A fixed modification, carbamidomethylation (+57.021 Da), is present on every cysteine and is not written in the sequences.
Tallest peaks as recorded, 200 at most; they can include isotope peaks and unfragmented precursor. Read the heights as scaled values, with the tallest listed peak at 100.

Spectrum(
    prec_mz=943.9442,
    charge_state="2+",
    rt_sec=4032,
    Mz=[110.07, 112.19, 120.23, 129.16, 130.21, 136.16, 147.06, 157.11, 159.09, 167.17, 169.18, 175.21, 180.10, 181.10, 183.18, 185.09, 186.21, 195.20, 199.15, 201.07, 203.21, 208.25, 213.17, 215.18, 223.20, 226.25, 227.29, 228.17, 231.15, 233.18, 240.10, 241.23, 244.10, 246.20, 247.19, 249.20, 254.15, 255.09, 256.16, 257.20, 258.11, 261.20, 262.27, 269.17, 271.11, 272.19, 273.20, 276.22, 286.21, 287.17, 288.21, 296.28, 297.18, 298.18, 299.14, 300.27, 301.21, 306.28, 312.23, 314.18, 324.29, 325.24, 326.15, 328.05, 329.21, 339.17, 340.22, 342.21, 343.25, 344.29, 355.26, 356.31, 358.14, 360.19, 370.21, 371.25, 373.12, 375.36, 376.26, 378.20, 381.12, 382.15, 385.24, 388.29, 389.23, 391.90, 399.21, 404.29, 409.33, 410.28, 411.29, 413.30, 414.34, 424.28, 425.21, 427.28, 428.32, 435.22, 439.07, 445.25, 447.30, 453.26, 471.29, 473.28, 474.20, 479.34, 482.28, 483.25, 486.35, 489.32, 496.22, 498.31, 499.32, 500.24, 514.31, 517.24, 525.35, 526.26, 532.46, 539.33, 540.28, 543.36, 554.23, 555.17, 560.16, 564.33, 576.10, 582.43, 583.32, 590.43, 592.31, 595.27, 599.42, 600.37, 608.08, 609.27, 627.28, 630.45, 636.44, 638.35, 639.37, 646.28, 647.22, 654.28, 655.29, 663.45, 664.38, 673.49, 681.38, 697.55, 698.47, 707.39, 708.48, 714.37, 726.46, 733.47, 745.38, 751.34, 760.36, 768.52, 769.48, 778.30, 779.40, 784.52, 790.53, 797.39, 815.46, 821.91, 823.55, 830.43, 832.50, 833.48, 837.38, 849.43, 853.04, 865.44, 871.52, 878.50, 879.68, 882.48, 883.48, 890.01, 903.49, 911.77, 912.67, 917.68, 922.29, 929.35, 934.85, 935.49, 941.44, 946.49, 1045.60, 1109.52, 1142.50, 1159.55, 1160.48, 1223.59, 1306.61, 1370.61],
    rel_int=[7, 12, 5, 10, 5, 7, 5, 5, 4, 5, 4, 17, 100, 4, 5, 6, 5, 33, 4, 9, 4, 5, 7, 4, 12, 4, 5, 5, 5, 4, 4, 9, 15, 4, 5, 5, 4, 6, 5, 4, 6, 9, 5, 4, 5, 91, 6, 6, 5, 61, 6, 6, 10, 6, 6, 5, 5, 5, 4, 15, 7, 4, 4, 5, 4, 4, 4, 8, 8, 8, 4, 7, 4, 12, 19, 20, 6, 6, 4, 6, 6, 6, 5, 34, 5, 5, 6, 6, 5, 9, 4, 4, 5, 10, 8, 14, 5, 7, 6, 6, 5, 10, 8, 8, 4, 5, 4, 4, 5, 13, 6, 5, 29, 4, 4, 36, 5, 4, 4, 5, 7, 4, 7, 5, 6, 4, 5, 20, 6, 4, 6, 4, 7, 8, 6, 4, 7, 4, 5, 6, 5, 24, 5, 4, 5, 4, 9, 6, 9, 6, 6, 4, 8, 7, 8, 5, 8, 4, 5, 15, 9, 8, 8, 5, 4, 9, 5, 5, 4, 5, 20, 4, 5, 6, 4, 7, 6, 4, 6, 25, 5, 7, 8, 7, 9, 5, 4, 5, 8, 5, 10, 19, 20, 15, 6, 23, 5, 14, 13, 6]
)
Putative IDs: {"[+42.0106]-LMTEFNYNSVM[+15.9949]QVPR": 0.90}
Elemental formula: C82H127N21O26S2
Error: +1.9 ppm
Share of listed intensity explained: 30%
Order not fixed by the main ion series: L1-M2, V10-M11
Annotation:
imm. Y 136.16
y1-H2O+ 157.11
y1+ 175.21
y2-H2O+ 254.15
b2-H2O+ 269.17
y2+ 272.19
b2+ 287.17
a3+ 360.19
b3-H2O+ 370.21
y3+ 371.25
b3+ 388.29
b3+ 13C 389.23
y4-NH3+ 482.28
a4+ 489.32
y4+ 499.32
y4+ 13C 500.24
b4+ 517.24
b5-H2O+ or y5+ 646.28
b5+ 664.38
y6+ 745.38
b6-H2O+ 760.36
b6+ 778.30
y7-NH3+ 815.46
y7+ 832.50
y7+ 13C 833.48
precursor-H2O++ 934.85
b7+ 941.44
y8+ 946.49
y9+ 1109.52
b9+ 1142.50
y10+ or b10-H2O+ 1223.59

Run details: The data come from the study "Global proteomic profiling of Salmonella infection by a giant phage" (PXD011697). This one is from Salmonella phage SPN3US. Sample conditions: material: cells; medium: M9CA medium with glucose. Enzyme: trypsin. Spectra from Orbitrap Fusion Lumos. Fragment tolerance: 0.5 m/z.